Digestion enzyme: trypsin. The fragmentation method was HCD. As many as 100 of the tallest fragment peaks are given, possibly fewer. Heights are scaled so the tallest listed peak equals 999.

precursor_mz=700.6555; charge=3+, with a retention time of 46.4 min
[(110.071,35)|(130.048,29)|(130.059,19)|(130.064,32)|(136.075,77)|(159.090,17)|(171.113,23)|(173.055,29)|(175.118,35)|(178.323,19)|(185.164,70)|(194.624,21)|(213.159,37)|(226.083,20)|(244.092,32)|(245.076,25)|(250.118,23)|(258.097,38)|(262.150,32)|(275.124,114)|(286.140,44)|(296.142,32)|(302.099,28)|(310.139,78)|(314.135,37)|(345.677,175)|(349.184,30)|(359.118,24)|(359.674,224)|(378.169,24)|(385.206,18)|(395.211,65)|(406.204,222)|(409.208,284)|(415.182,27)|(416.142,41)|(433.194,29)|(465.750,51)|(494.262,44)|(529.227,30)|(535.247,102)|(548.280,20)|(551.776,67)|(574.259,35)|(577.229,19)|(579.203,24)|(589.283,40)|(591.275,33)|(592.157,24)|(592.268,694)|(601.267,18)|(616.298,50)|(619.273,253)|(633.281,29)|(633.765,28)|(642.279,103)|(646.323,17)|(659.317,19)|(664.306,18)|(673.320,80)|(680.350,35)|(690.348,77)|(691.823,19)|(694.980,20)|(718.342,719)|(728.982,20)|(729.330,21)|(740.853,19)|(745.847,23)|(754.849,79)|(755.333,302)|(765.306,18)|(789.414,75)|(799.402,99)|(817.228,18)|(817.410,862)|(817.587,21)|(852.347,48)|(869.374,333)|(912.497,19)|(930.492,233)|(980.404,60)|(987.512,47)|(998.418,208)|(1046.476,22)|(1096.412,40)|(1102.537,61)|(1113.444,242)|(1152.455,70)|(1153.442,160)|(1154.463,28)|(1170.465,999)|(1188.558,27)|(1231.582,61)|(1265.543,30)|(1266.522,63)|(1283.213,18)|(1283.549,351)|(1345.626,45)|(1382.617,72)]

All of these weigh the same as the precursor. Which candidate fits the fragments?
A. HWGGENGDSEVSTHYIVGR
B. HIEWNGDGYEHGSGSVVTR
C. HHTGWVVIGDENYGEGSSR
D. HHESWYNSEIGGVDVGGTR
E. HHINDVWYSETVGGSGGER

Candidate C, HHTGWVVIGDENYGEGSSR. Matched b and y ions per candidate: 1 for A, 2 for B, 34 for C, 9 for D and 8 for E.

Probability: 0.99
Fragment annotation: 110.071: immonium H | 136.075: immonium Y | 159.090: immonium W | 171.113: IG internal | 173.055: GD internal | 175.118: y1 | 185.164: VI-CO internal | 213.159: VI internal | 226.083: EN-H2O internal | 244.092: EN internal | 245.076: DE internal | 262.150: y2 | 275.124: b2 | 286.140: IGD internal | 302.099: GDE internal | 310.139: b5 2+ | 349.184: y3 | 359.118: DEN internal | 359.674: b6 2+ | 378.169: y7 2+ | 385.206: VIGD internal | 406.204: y4 | 409.208: b7 2+ | 415.182: b4-H2O | 416.142: GDEN internal | 433.194: b4 | 465.750: b8 2+ | 494.262: b9 2+ | 535.247: y5 | 551.776: b10 2+ | 574.259: y6-H2O | 591.275: a5 | 592.268: y6 | 601.267: b5-H2O | 616.298: b11 2+ | 619.273: b5 | 633.765: y12-NH3 2+ | 642.279: y12 2+ | 664.306: b12-H2O 2+ | 673.320: b12 2+ | 690.348: a6 | 694.980: precursor-NH3 3+ | 718.342: b6 | 745.847: b13-H2O 2+ | 754.849: b13 2+ | 755.333: y7 | 789.414: a7 | 799.402: b7-H2O | 817.410: b7 | 852.347: y8-NH3 | 869.374: y8 | 930.492: b8 | 980.404: y9-H2O | 987.512: b9 | 998.418: y9 | 1096.412: y10-NH3 | 1102.537: b10 | 1113.444: y10 | 1152.455: y11-H2O | 1153.442: y11-NH3 | 1170.465: y11 | 1231.582: b11 | 1265.543: y12-H2O | 1266.522: y12-NH3 | 1283.549: y12 | 1345.626: b12 | 1382.617: y13